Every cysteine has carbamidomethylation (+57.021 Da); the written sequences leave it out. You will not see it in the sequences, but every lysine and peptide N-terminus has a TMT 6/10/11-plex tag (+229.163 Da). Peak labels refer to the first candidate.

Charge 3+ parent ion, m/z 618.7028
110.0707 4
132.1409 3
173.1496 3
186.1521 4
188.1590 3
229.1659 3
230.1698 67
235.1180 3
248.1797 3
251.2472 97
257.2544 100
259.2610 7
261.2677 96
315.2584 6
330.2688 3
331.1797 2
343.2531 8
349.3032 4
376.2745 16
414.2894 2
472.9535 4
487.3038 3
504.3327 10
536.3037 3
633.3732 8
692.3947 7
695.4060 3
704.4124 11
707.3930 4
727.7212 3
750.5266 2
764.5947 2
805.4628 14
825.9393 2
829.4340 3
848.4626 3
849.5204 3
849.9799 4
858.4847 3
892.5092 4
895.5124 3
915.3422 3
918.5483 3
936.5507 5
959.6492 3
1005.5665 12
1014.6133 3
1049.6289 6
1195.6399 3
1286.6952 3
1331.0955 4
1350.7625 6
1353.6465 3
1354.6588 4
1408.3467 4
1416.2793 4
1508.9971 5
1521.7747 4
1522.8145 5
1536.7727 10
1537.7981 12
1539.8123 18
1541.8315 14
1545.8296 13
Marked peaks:
mz,ion
376.2745,y1 +K
504.3327,y2 +Q
633.3732,y3 +E
704.4124,y4 +A
805.4628,y5 +T
918.5483,y6 +L
1005.5665,y7 +S
849.5204,b3 +FKD
936.5507,b4 +S
1049.6289,b5 +L
1350.7625,b8 +TAE
487.3038,y2-NH3
230.1698,intact tag
Assignment: FKDSLTAEQK (90%)
Modifications: only the fixed ones
Error: -0.1 ppm
Matched intensity: 24%
Backbone bonds with an ion: 7 of 9
Protein match: HMG box domain-containing protein (MGAL_10B020397, A0A8B6ENN9)
Residues the ladder does not order: F1-D3

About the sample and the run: The specimen is from Mytilus galloprovincialis. The sample: run type: fraction series; material: gills; mixed conditions: control, solvent control (acetone) and TDCPP 10 µg/L at 7 and 28 days; extract: high pH reversed-phase peptide fraction; fraction: fraction 6. The proteins were cleaved with trypsin. Run on LTQ Orbitrap Elite.